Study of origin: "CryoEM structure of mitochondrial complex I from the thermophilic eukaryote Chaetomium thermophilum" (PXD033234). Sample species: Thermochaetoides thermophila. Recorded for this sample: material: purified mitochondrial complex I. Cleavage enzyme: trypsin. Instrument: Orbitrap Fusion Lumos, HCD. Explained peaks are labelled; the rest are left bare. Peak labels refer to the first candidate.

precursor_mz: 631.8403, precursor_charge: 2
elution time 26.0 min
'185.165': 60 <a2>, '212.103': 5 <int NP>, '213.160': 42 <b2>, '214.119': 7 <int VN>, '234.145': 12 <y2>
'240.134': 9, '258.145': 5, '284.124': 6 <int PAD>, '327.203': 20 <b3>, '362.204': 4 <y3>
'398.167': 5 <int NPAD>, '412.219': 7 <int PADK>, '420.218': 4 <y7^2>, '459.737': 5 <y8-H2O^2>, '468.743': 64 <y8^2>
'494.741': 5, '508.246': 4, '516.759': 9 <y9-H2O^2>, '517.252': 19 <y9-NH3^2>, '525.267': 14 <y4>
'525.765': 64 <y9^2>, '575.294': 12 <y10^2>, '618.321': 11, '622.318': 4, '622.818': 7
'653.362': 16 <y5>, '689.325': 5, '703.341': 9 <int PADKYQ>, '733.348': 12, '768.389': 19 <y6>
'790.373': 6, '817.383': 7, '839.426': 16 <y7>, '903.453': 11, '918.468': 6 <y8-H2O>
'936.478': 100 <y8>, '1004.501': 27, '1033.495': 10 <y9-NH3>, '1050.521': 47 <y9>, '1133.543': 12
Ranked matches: {"LVNPADKYQSK": 0.99}
Mods: none | Formula: C56H91N15O18 | Explained intensity: 82% | Cleavages seen: 9 of 10 | Species: Chaetomium thermophilum | Peptide ends: one end was not made by the enzyme